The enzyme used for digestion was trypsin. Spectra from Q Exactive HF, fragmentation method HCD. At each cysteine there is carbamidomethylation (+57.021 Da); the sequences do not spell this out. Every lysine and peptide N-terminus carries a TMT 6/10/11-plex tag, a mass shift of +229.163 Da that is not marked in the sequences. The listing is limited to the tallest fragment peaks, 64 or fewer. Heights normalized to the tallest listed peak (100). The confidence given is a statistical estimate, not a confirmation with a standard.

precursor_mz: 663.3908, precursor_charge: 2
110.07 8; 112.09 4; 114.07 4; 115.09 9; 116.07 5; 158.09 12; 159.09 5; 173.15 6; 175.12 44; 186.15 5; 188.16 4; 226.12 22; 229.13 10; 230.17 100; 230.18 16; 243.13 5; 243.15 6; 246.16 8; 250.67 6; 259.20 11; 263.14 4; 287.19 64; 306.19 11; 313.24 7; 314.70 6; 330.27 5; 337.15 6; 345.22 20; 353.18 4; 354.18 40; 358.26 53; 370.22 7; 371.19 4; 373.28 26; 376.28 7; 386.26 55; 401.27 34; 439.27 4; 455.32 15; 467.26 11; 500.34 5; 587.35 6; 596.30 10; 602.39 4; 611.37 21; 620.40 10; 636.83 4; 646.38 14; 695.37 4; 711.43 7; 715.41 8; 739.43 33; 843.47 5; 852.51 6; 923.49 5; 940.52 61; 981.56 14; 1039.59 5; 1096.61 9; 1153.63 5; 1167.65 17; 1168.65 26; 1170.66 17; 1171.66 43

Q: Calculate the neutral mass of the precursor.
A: By the relation M = (m/z − 1.00728) × 2, M is 1324.767 Da.

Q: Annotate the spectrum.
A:
mz,ion
175.12,y1+ +R
246.16,y2+ +A
345.22,y3+ +V
587.35,y5+ +IE
715.41,y6+ +Q
843.47,y7+ +Q
940.52,y8+ +P
1039.59,y9+ +V
287.19,b1+ +G
386.26,b2+ +V
611.37,b4+ +PQ
739.43,b5+ +Q
852.51,b6+ +I
981.56,b7+ +E
158.09,y1-NH3+
229.13,y2-NH3+
923.49,y8-NH3+
259.20,a1+
358.26,a2+
455.32,a3+
711.43,a5+
226.12,int PQ
243.13,int IE
353.18,int QIE-H2O
354.18,int PQQ
371.19,int QIE
467.26,int PQQI
596.30,int PQQIE
695.37,int PQQIEV
112.09,R-NH3 immonium
230.17,cleaved tag

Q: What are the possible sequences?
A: GVPQQIEVAR
Confidence in the match: 99%

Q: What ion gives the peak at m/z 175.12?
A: mz=175.12; ion=y1+; description=the last residue (R), charge 1+

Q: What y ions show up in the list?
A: y1, y2, y3, y5, y6, y7, y8 and y9.

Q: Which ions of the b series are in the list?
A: b1, b2, b4, b5, b6 and b7.